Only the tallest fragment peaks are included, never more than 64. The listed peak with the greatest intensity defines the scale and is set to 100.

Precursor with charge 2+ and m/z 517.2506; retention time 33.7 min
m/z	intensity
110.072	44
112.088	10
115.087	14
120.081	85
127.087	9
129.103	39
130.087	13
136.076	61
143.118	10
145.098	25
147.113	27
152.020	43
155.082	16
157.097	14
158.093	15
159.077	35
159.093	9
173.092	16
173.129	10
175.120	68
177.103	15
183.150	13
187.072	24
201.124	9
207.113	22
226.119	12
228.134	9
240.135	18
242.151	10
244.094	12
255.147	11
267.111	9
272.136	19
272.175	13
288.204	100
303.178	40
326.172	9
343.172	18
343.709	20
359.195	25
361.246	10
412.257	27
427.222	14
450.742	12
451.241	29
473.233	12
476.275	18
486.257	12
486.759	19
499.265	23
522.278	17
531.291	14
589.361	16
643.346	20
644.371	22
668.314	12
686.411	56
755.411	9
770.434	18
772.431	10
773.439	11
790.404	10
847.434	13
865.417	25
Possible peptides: {"DAGFGINPDK": "very high, 99%"}
Modified residues: none
Error: -0.9 ppm
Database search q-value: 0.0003
Precursor neutral mass: 1032.487 Da
Order not fixed by the main ion series: D1-A2, G5-I6, P8-D9
Annotated peaks: y1 at 147.113; y3 at 359.195; y4 at 473.233; y6 at 643.346; y7 at 790.404; y8 at 847.434; b2 at 187.072; b3 at 244.094; y1-H2O at 129.103; y1-NH3 at 130.087; a2 at 159.077; imm F at 120.081

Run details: The protein sample was treated with trypsin for digestion. Fragment ions were generated by HCD.